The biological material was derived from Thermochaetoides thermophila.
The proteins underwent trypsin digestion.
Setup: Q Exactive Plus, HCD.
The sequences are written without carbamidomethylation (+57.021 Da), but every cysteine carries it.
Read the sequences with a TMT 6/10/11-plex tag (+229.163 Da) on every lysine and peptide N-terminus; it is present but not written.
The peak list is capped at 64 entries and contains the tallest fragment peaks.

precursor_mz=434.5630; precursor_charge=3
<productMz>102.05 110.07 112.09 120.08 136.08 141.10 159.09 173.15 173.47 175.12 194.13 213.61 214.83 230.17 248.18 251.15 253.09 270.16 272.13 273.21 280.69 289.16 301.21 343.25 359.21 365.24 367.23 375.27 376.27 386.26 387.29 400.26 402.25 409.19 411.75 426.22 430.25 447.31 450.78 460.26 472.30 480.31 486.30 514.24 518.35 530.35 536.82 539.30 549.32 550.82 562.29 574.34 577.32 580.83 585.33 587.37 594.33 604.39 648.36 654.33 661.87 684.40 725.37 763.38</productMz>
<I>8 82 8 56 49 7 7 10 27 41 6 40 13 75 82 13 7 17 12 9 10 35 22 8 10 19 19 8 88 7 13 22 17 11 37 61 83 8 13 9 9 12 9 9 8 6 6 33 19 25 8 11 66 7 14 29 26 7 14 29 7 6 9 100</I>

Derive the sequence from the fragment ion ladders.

The precursor, m/z 434.5630 with charge state 3+, has neutral mass 1300.667 Da.

The y ions, taken from the C-terminus, build up from water plus a proton (19.018):
y1 175.12: +156.10 = R
y2 289.16: +114.04 = N
y3 426.22: +137.06 = H
y4 539.30: +113.08 = L/I
y5 654.33: +115.03 = D
y6 725.37: +71.04 = A
Taking the last y ion from MH+ leaves 576.30 = residues not identified by this step

b ions, from the N-terminus, starting at a proton (1.007):
b1 301.21: +300.20 = A with the terminal +229.16
b2 430.25: +129.04 = maybe E
b3 577.32: +147.07 = F
b4 648.36: +71.04 = A
b5 763.38: +115.02 = D

What the steps support is A[gap 129.04]FADLHNR; they leave the rest open. Leu and Ile weigh the same, so both are written L.

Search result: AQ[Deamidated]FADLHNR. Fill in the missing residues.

Q[Deamidated] weighs 129.043, for the gap of 129.04.
Its calculated mass is 1300.673 Da, and the precursor gives 1300.667.

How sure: 99%
Interpreted peaks:
110.07	imm(H)
112.09	imm(R-17)
120.08	imm(F)
175.12	y1
213.61	y3^2
230.17	tag ion
251.15	LH internal
270.16	y4^2
272.13	y2-17
273.21	a1
289.16	y2
301.21	b1
402.25	a2
409.19	y3-17
426.22	y3
430.25	b2
539.30	y4
549.32	a3
577.32	b3
648.36	b4
654.33	y5
725.37	y6
763.38	b5